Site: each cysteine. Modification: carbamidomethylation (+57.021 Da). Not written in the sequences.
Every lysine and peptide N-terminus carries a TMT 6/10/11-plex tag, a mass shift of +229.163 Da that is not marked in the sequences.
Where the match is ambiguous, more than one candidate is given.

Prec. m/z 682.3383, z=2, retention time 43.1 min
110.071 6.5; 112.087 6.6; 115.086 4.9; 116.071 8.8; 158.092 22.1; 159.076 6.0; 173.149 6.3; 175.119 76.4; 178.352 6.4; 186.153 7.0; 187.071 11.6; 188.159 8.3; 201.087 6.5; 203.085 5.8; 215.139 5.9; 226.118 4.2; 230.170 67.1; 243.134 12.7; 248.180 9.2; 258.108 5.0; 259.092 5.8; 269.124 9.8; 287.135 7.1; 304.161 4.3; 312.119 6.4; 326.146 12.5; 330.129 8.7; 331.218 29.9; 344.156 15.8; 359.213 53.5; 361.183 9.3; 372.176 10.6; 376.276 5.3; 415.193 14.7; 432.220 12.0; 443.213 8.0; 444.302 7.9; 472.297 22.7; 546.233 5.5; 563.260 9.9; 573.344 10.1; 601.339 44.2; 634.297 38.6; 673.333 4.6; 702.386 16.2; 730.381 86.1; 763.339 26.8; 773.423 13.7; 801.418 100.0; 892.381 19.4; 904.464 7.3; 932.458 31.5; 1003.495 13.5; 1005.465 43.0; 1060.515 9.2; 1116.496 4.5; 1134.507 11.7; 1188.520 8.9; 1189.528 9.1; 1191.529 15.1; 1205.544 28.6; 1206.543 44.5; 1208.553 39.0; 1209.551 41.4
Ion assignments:
ion	m/z
imm. R-NH3	112.087
y(1)-NH3	158.092
int. GE-CO	159.076
y(1)	175.119
int. GE	187.071
int. EA	201.087
int. AM	203.085
int. LE-CO	215.139
cleaved tag	230.170
int. LE	243.134
int. AGE	258.108
int. EE	259.092
y(2)-NH3	287.135
y(2)	304.161
int. EEA-H2O	312.119
int. EEA	330.129
a(1)	331.218
y(3)-NH3	344.156
b(1)	359.213
y(3)	361.183
int. LEE	372.176
y(4)-NH3	415.193
y(4)	432.220
int. LEEA	443.213
a(2)	444.302
b(2)	472.297
y(5)-NH3	546.233
y(5)	563.260
a(3)	573.344
b(3)	601.339
y(6)	634.297
parent-H2O++	673.333
a(4)	702.386
b(4)	730.381
y(7)	763.339
a(5)	773.423
b(5)	801.418
y(8)	892.381
a(6)	904.464
b(6)	932.458
b(7)	1003.495
y(9)	1005.465
b(8)	1060.515
Putative peptide: ELEEAMAGER (99%)
Elemental formula: C53[13C]4H95N14[15N]O21S | Error: -2.3 ppm | Intensity explained: 76% | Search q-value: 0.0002 | Protein match: Lamin-B2 (LMNB2, Q03252)

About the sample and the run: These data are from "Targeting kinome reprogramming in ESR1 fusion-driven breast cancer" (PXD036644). Species listed for the study: Homo sapiens and Mus musculus. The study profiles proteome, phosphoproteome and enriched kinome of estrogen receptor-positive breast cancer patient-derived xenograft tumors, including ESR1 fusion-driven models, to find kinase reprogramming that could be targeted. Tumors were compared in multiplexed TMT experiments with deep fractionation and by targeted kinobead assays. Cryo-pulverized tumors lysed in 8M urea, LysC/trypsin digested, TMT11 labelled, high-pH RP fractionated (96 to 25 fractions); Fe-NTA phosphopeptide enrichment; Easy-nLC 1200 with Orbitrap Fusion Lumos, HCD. The sample: material: patient-derived xenograft tumor; clinical group: ER-positive breast cancer; fraction: 05. Digested with trypsin. The spectra were recorded with HCD fragmentation.